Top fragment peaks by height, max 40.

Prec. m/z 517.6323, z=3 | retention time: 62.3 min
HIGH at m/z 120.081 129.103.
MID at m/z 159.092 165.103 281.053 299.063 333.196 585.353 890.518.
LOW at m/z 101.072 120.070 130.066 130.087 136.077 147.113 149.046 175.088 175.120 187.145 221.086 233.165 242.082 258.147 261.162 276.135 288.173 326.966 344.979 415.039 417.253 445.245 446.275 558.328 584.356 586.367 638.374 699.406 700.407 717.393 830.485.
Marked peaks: 147.113 is y1 +K; 333.196 is y2 +W; 446.275 is y3 +L; 890.518 is y7; 638.374 is y11(2+); 276.135 is b2 +FQ; 129.103 is y1-H2O; 130.087 is y1-NH3; 233.165 is int(FL-CO); 258.147 is int(SGI); 261.162 is int(FL); 445.245 is int(PSFL); 558.328 is int(PSFLL); 101.072 is immonium Q; 120.081 is immonium F; 159.092 is immonium W
Peptide: FQSGIKPSFLLWK [highly likely, 90%]
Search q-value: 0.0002
Species: Saccharomyces cerevisiae
Precursor neutral mass: 1549.875 Da

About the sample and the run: In terms of species, the sample is from Saccharomyces cerevisiae. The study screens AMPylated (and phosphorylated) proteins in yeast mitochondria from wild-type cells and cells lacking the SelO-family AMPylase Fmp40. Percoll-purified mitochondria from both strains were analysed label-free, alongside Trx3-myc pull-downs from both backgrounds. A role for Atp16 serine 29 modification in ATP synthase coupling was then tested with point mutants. The sample: material: mitochondria; genotype: fmp40 deletion; method: Orbitrap Exploris 480, DDA positive mode. The sample was digested using trypsin. Fragment ions were generated by HCD.